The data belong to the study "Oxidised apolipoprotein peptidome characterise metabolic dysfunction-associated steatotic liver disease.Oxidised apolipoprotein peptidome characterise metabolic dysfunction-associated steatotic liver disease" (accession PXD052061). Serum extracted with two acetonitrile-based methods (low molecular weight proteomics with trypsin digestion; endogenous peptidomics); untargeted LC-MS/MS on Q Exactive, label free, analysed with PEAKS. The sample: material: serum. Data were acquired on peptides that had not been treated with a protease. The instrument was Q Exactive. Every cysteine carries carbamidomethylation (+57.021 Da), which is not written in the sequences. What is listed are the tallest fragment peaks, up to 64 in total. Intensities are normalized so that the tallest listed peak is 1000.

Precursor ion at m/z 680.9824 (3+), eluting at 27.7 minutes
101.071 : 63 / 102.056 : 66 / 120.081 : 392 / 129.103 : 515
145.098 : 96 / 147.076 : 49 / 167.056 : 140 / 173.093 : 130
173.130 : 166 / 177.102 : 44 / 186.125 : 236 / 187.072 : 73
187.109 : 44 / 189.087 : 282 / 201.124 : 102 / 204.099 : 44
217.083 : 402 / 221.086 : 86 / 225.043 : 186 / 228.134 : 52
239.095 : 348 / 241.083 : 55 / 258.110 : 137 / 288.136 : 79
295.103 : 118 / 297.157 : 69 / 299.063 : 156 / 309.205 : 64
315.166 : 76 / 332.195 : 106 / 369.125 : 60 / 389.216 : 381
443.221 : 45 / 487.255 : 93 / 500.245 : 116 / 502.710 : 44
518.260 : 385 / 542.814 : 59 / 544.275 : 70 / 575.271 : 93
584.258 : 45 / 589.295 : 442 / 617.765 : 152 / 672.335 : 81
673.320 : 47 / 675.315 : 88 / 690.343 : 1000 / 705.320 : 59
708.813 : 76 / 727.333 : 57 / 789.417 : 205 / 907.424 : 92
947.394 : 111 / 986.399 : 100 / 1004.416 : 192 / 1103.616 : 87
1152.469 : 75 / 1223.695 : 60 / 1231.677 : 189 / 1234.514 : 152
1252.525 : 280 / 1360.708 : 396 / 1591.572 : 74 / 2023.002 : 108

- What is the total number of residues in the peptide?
  19 amino acid residues.

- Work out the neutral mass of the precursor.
  It comes to 2039.925 Da, via (m/z − 1.00728) × 3.

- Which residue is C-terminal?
  Glutamine, written Q.

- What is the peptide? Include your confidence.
  SEETKENEGFTVTAEGKGQ
Certainty: confident, 99%

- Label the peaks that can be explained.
  - 101.071: imm. Q
- 102.056: imm. E
- 120.081: imm. F
- 145.098: int TA-CO
- 147.076: y1+
- 173.093: int TA
- 173.130: int TV-CO
- 186.125: int GK
- 187.072: y2-NH3+
- 189.087: a2+
- 201.124: int TV
- 204.099: y2+
- 217.083: b2+
- 258.110: int AEG
- 288.136: b5++
- 315.166: y3-NH3+
- 332.195: y3+
- 389.216: y4+
- 500.245: y5-H2O+
- 502.710: b9++
- 518.260: y5+
- 575.271: b5+
- 589.295: y6+
- 617.765: b11-H2O++
- 672.335: y7-H2O+
- 673.320: y7-NH3+
- 675.315: parent-NH3+++
- 690.343: y7+
- 789.417: y8+
- 947.394: b8+
- 986.399: b9-H2O+
- 1004.416: b9+
- 1234.514: b11-H2O+
- 1252.525: b11+